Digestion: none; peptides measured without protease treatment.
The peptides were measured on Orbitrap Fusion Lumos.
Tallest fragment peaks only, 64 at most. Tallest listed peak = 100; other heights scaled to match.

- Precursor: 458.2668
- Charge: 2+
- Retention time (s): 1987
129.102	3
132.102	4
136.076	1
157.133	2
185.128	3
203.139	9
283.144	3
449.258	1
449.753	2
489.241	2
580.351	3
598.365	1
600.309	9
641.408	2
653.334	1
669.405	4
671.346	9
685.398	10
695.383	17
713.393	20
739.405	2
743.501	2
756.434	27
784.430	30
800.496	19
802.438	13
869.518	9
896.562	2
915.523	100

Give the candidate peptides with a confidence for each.
DAREKLAL [firm, 99%]

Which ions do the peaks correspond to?
precursor: 915.523
b7: 784.430
a7: 756.434
b6: 713.393
y7: 800.496
b6-H2O: 695.383
a6: 685.398
b5: 600.309
y2: 203.139
y1: 132.102
y2-H2O: 185.128
precursor-NH3++: 449.753
precursor-H2O++: 449.258

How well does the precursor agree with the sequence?
Calculated m/z 458.2665 implies an error of +0.6 ppm.

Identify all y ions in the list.
y1, y2 and y7.

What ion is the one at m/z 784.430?
At m/z 784.430 the ion is b7, which denotes the first 7 residues (DAREKLA), charge 1+.